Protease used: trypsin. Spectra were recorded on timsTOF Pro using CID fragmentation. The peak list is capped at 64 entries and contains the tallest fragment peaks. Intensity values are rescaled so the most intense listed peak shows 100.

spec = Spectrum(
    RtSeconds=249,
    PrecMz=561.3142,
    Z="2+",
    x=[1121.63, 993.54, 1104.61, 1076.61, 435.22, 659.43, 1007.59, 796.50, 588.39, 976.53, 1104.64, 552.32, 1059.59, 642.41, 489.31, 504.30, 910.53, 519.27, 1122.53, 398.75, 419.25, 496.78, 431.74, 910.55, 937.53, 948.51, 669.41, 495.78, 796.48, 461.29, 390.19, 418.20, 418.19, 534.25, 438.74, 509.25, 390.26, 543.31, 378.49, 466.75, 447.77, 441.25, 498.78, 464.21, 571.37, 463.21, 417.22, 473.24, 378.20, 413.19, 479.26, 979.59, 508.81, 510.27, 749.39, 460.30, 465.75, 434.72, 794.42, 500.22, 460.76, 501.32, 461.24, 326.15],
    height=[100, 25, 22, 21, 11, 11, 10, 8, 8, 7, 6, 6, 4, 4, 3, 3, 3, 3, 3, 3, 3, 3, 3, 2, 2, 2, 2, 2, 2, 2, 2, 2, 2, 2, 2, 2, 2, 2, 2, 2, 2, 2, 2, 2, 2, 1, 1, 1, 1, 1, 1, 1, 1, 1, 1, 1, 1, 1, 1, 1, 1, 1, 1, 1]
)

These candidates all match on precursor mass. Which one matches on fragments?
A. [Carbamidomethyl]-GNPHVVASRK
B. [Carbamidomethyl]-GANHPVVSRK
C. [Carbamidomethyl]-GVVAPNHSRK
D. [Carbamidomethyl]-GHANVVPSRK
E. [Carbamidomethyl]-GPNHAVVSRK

[Carbamidomethyl]-GPNHAVVSRK (E). Ion matches (b and y): 5 for A, 4 for B, 2 for C, 2 for D and 8 for E.

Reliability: strong
Matched peaks:
b3 326.15
y3 390.26
y7++ 398.75
a4 435.22
b4 463.21
b9-H2O++ 479.26
y4 489.31
y9-NH3++ 495.78
y9++ 504.30
b5 534.25
p-H2O++ 552.32
y5-NH3 571.37
y5 588.39
y6-NH3 642.41
y6 659.43
y7 796.48
y8 910.53
y9 1007.59
p 1121.63